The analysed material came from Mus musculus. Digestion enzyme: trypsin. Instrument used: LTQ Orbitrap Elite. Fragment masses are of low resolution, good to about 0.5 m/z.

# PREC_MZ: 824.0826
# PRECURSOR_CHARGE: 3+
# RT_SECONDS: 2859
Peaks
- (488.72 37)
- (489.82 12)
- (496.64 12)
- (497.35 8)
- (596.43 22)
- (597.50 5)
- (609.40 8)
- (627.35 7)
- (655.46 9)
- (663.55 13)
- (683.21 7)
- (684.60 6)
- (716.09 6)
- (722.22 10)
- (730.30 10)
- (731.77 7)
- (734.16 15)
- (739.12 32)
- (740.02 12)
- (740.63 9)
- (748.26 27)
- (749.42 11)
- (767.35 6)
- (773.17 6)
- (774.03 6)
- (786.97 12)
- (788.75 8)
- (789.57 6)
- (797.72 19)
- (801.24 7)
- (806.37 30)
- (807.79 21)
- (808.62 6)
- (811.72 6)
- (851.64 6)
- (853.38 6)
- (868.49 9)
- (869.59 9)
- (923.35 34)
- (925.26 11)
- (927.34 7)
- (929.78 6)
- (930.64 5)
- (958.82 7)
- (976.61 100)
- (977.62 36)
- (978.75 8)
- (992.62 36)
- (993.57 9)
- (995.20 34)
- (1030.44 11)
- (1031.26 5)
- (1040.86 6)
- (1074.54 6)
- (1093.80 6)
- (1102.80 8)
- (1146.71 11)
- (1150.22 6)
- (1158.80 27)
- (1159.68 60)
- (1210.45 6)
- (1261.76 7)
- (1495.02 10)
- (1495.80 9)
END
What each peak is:
y10 2+	488.72
y6	596.43
y6 iso1	597.50
b8	627.35
b17-H2O 2+	739.12
b9	740.63
b17 2+	748.26
y8	806.37
b11	925.26
y10	976.61
y10 iso1	977.62
y22 2+	1030.44
y12	1146.71
y25 2+	1158.80
b14	1210.45
b17	1495.02
Proposed sequence: GPP[Oxidation]GSAGSP[Oxidation]GKDGLNGLP[Oxidation]GPIGPP[Oxidation]GPR
Match confidence: doubtful
Precursor neutral mass: 2469.226 Da